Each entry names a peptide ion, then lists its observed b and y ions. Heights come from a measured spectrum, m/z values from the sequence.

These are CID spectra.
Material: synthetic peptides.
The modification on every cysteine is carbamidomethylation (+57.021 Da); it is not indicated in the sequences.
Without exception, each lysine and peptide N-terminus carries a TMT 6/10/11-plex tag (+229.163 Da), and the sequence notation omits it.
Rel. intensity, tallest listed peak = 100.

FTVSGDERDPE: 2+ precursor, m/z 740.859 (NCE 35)
245.113 = 2 (y2)
377.239 = 4 (b1)
478.286 = 4 (b2)
516.241 = 6 (y4)
561.293 = 8 (b8 2+)
577.355 = 5 (b3)
618.807 = 100 (b9 2+)
645.284 = 52 (y5)
664.387 = 4 (b4)
667.333 = 2 (b10 2+)
721.408 = 1 (b5)
817.332 = 2 (y7)
836.435 = 70 (b6)
904.364 = 5 (y8)
965.478 = 5 (b7)
1003.433 = 2 (y9)
1104.480 = 6 (y10)

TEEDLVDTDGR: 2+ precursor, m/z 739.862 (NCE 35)
232.140 = 53 (y2)
331.218 = 5 (b1)
347.167 = 2 (y3)
448.215 = 56 (y4)
460.260 = 13 (b2)
563.242 = 7 (y5)
589.303 = 14 (b3)
662.310 = 4 (y6)
704.330 = 91 (b4)
775.394 = 65 (y7)
817.414 = 26 (b5)
890.421 = 11 (y8)
916.482 = 28 (b6)
1019.464 = 11 (y9)
1031.509 = 100 (b7)
1132.557 = 3 (b8)
1148.507 = 6 (y10)
1247.584 = 81 (b9)
1304.605 = 6 (b10)

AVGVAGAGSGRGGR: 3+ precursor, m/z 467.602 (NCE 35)
175.119 = 12 (y1)
232.140 = 2 (y2)
251.646 = 3 (y5 2+)
289.162 = 19 (y3)
295.162 = 6 (y6 2+)
301.207 = 21 (b1)
323.673 = 7 (y7 2+)
359.191 = 10 (y8 2+)
387.702 = 15 (y9 2+)
400.276 = 15 (b2)
423.220 = 22 (y10 2+)
445.263 = 10 (y4)
457.297 = 45 (b3)
472.755 = 3 (y11 2+)
501.265 = 45 (y12 2+)
502.284 = 8 (y5)
550.800 = 63 (y13 2+)
556.366 = 100 (b4)
585.333 = 3 (b12 2+)
589.316 = 6 (y6)
613.844 = 45 (b13 2+)
627.403 = 28 (b5)
646.338 = 11 (y7)
684.424 = 49 (b6)
717.375 = 3 (y8)
755.461 = 10 (b7)
774.397 = 7 (y9)
812.483 = 5 (b8)
845.434 = 7 (y10)
899.515 = 1 (b9)
944.502 = 1 (y11)
956.536 = 1 (b10)

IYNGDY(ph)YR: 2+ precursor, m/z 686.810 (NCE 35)
338.182 = 3 (y2)
343.254 = 29 (b1)
377.134 = 1 (y5 2+)
506.318 = 21 (b2)
581.212 = 94 (y3)
620.361 = 19 (b3)
677.382 = 42 (b4)
696.239 = 3 (y4)
753.260 = 19 (y5)
792.409 = 100 (b5)
867.303 = 21 (y6)
1030.367 = 49 (y7)
1035.439 = 15 (b6)
1198.502 = 20 (b7)

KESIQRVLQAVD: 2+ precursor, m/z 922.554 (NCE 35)
587.428 = 11 (b1)
600.877 = 9 (b6 2+)
629.344 = 2 (y11 2+)
650.411 = 8 (b7 2+)
706.953 = 15 (b8 2+)
716.471 = 14 (b2)
770.982 = 55 (b9 2+)
800.462 = 5 (y7)
803.503 = 4 (b3)
806.501 = 100 (b10 2+)
856.035 = 60 (b11 2+)
1041.605 = 3 (y9)
1044.645 = 5 (b5)
1128.637 = 15 (y10)
1200.746 = 2 (b6)
1257.680 = 9 (y11)
1299.815 = 1 (b7)
1412.899 = 3 (b8)

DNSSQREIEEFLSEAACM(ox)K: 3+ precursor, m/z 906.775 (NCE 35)
342.175 = 3 (y3 2+)
345.197 = 22 (b1)
376.276 = 33 (y1)
377.693 = 10 (y4 2+)
459.240 = 28 (b2)
477.733 = 2 (y6 2+)
521.249 = 1 (y7 2+)
523.311 = 16 (y2)
546.272 = 5 (b3)
577.791 = 2 (y8 2+)
580.299 = 8 (b8 2+)
633.304 = 5 (b4)
644.820 = 16 (b9 2+)
651.325 = 4 (y9 2+)
683.342 = 17 (y3)
709.341 = 29 (b10 2+)
715.846 = 3 (y10 2+)
754.379 = 22 (y4)
761.363 = 34 (b5)
780.368 = 3 (y11 2+)
782.876 = 33 (b11 2+)
825.416 = 33 (y5)
836.910 = 5 (y12 2+)
839.418 = 74 (b12 2+)
882.934 = 7 (b13 2+)
917.464 = 4 (b6)
947.455 = 92 (b14 2+)
954.459 = 12 (y6)
979.482 = 9 (y14 2+)
982.974 = 100 (b15 2+)
1018.492 = 74 (b16 2+)
1041.491 = 20 (y7)
1043.511 = 9 (y15 2+)
1046.506 = 6 (b7)
1087.027 = 5 (y16 2+)
1098.507 = 31 (b17 2+)
1130.543 = 6 (y17 2+)
1154.575 = 8 (y8)
1159.590 = 6 (b8)
1172.025 = 6 (b18 2+)
1187.564 = 17 (y18 2+)
1288.633 = 3 (b9)
1301.643 = 5 (y9)
1417.676 = 4 (b10)
1430.686 = 4 (y10)
1564.744 = 3 (b11)
1677.828 = 3 (b12)
1893.903 = 1 (b14)

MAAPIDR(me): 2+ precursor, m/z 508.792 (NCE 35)
189.135 = 35 (y1)
257.653 = 1 (y4 2+)
361.211 = 13 (b1)
417.246 = 1 (y3)
432.248 = 25 (b2)
503.285 = 22 (b3)
514.298 = 6 (y4)
585.336 = 9 (y5)
600.338 = 3 (b4)
656.373 = 24 (y6)
713.422 = 16 (b5)
828.449 = 100 (b6)

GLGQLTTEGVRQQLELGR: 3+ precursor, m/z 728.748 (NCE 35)
232.140 = 2 (y2)
287.192 = 3 (b1)
345.224 = 23 (y3)
400.276 = 6 (b2)
457.297 = 5 (b3)
474.267 = 7 (y4)
500.288 = 1 (y8 2+)
549.823 = 1 (y9 2+)
578.333 = 83 (y10 2+)
585.356 = 17 (b4)
587.351 = 8 (y5)
642.855 = 3 (y11 2+)
671.388 = 15 (b11 2+)
693.378 = 4 (y12 2+)
698.440 = 12 (b5)
715.410 = 16 (y6)
735.417 = 2 (b12 2+)
743.902 = 4 (y13 2+)
799.488 = 23 (b6)
800.444 = 9 (y14 2+)
843.468 = 11 (y7)
855.989 = 19 (b14 2+)
864.474 = 4 (y15 2+)
892.984 = 16 (y16 2+)
900.535 = 5 (b7)
920.510 = 100 (b15 2+)
949.526 = 3 (y17 2+)
977.052 = 19 (b16 2+)
1005.563 = 34 (b17 2+)
1029.578 = 22 (b8)
1086.599 = 4 (b9)
1155.659 = 1 (y10)
1185.668 = 2 (b10)

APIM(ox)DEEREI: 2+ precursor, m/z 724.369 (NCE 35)
301.207 = 44 (b1)
398.260 = 2 (b2)
417.246 = 24 (y3)
511.344 = 10 (b3)
546.288 = 68 (y4)
574.269 = 11 (y9 2+)
594.300 = 28 (b8 2+)
658.380 = 35 (b4)
658.821 = 17 (b9 2+)
675.331 = 100 (y5)
773.406 = 63 (b5)
790.358 = 4 (y6)
902.449 = 43 (b6)
937.393 = 5 (y7)
1031.492 = 19 (b7)
1050.477 = 2 (y8)
1147.530 = 61 (y9)

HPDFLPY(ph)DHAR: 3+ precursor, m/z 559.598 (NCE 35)
290.158 = 11 (b3 2+)
363.692 = 42 (b4 2+)
367.229 = 7 (b1)
383.215 = 3 (y3)
419.666 = 100 (y6 2+)
468.761 = 1 (b6 2+)
476.208 = 7 (y7 2+)
498.242 = 1 (y4)
549.742 = 7 (y8 2+)
579.309 = 6 (b3)
647.789 = 2 (b8 2+)
655.782 = 6 (y10 2+)
716.318 = 2 (b9 2+)
726.377 = 11 (b4)
741.272 = 2 (y5)
838.324 = 44 (y6)
839.461 = 45 (b5)
951.408 = 1 (y7)

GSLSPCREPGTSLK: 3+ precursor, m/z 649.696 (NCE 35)
287.192 = 4 (b1)
374.224 = 8 (b2)
376.276 = 26 (y1)
416.260 = 6 (y6 2+)
480.782 = 10 (y7 2+)
487.308 = 16 (b3)
489.360 = 16 (y2)
494.266 = 48 (b7 2+)
558.832 = 69 (y8 2+)
574.340 = 53 (b4)
576.392 = 23 (y3)
607.313 = 5 (b9 2+)
635.824 = 10 (b10 2+)
638.848 = 5 (y9 2+)
671.393 = 2 (b5)
677.440 = 15 (y4)
686.348 = 6 (b11 2+)
687.374 = 23 (y10 2+)
729.864 = 12 (b12 2+)
730.890 = 21 (y11 2+)
734.461 = 13 (y5)
786.406 = 11 (b13 2+)
787.432 = 18 (y12 2+)
830.948 = 17 (y13 2+)
831.514 = 100 (y6)
960.556 = 12 (y7)
987.524 = 2 (b7)
1116.657 = 4 (y8)
1373.741 = 1 (y10)

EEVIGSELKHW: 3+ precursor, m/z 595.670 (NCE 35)
205.097 = 4 (y1)
342.156 = 18 (y2)
359.213 = 2 (b1)
406.753 = 8 (y4 2+)
471.274 = 6 (y5 2+)
488.255 = 6 (b2)
514.790 = 5 (y6 2+)
587.324 = 11 (b3)
649.377 = 2 (y9 2+)
699.414 = 12 (y3)
700.408 = 14 (b4)
713.898 = 8 (y10 2+)
722.427 = 100 (b9 2+)
757.429 = 9 (b5)
790.956 = 34 (b10 2+)
812.498 = 4 (y4)
844.461 = 4 (b6)
973.504 = 10 (b7)
1085.594 = 2 (y7)
1086.588 = 4 (b8)

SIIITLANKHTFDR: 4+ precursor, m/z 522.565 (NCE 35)
175.119 = 11 (y1)
317.202 = 1 (b1)
338.164 = 8 (y5 2+)
344.864 = 2 (y6 3+)
382.879 = 5 (y7 3+)
406.558 = 14 (y8 3+)
430.286 = 20 (b2)
437.214 = 9 (y3)
444.252 = 21 (y9 3+)
477.935 = 38 (y10 3+)
516.793 = 10 (y6 2+)
517.333 = 5 (b10 3+)
538.262 = 14 (y4)
543.370 = 70 (b3)
551.015 = 16 (b11 3+)
553.324 = 3 (y12 3+)
573.815 = 56 (y7 2+)
600.038 = 9 (b12 3+)
609.333 = 52 (y8 2+)
638.380 = 63 (b13 3+)
656.454 = 39 (b4)
665.875 = 34 (y9 2+)
675.321 = 18 (y5)
706.966 = 28 (b9 2+)
716.399 = 100 (y10 2+)
757.502 = 20 (b5)
772.941 = 18 (y11 2+)
870.586 = 4 (b6)
886.025 = 1 (y13 2+)
941.623 = 2 (b7)